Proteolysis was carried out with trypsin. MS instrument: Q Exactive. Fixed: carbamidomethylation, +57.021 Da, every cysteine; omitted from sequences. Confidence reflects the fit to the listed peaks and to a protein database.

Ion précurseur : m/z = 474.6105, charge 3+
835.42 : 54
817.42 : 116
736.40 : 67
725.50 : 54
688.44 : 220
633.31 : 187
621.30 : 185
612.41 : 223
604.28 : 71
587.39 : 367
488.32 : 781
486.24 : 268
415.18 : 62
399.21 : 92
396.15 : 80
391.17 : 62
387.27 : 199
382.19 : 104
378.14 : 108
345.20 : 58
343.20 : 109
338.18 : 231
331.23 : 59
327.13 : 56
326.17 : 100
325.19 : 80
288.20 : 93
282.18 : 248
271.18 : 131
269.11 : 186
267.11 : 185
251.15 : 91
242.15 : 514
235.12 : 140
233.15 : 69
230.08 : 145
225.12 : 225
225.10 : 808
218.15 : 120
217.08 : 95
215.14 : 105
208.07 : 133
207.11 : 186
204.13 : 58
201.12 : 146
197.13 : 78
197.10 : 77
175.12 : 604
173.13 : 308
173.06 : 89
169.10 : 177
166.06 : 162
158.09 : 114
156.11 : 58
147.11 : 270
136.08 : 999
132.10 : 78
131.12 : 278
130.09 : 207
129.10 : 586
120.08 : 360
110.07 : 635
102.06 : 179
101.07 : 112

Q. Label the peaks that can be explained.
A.
  175.12 y1
  288.20 y2
  387.27 y3
  488.32 y4
  587.39 y5
  688.44 y6
  621.30 b5
  158.09 y1-17
  271.18 y2-17
  345.20 b3-18
  604.28 b5-17
  817.42 b7-18
  378.14 internal-HEE-18
  396.15 internal-HEE
  102.06 imm. E
  110.07 imm. H

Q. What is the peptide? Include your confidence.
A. KPHEEITVTVLR
Estimated probability: 0.99

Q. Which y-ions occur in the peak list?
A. y1, y2, y3, y4, y5 and y6.

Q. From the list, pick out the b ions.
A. b5.